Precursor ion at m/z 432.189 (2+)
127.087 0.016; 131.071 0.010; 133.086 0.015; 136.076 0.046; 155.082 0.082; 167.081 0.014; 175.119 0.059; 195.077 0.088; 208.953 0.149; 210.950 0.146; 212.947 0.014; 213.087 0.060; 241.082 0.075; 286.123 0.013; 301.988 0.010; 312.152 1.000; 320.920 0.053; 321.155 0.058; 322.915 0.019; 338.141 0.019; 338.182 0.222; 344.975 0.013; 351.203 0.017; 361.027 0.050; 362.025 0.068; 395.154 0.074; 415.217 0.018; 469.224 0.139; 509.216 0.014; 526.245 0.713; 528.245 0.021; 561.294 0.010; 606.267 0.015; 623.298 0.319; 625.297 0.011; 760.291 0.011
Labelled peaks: y1 = 175.119; y2 = 338.182; y3 = 469.224; y4 = 526.245; y5 = 623.298; y5^2 = 312.152; b2 = 241.082; b4 = 395.154; y2-NH3 = 321.155; y4-NH3 = 509.216; y5-NH3 = 606.267; a2 = 213.087; int PG-CO = 127.087; int PG = 155.082; int PGM = 286.123; immonium Y = 136.076
Sequence: (pyro)-QEPGMYR
Certainty: firm
Calculated mass: 862.3643 Da; Matched intensity: 79%; Source protein: ETS translocation variant 1 (ETV1, P50549); Position in protein: 318-324; Precursor neutral mass: 862.363 Da; Stretches of unproven order: Q1-E2

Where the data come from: Sample: Homo sapiens. Proteolysis was carried out with trypsin. Fragmentation technique: HCD.